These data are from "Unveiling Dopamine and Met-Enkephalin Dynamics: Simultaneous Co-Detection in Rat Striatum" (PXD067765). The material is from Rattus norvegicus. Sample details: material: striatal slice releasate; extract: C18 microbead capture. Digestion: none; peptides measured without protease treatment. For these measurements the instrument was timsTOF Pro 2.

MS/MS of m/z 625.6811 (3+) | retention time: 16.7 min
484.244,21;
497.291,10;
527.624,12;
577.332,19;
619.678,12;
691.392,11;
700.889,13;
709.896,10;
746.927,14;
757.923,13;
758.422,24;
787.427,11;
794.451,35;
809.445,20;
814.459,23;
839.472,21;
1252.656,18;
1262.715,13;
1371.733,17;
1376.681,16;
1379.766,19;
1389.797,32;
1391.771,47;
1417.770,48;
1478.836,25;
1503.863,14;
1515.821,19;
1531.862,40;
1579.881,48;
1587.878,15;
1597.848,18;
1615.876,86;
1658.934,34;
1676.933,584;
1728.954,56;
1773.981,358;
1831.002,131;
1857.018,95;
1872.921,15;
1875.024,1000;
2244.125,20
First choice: TPPSLKAVQRIAESHLQ - 0.99
Molecular formula: C82H139N25O25 | Monoisotopic mass: 1874.0374 Da | Error: -8.5 ppm | Bonds covered: 9 of 16 | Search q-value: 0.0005 | Measured neutral mass: 1874.021 Da | Order taken from the database: K6-E13
What each peak is:
1875.024 → precursor
1676.933 → y15
1773.981 → y16
1615.876 → b15
1728.954 → b16
1579.881 → y14
1391.771 → b13
1658.934 → y15-H2O
1478.836 → b14
484.244 → y4
1379.766 → y12
1597.848 → b15-H2O
1587.878 → a15
746.927 → y13^2
619.678 → precursor-H2O^3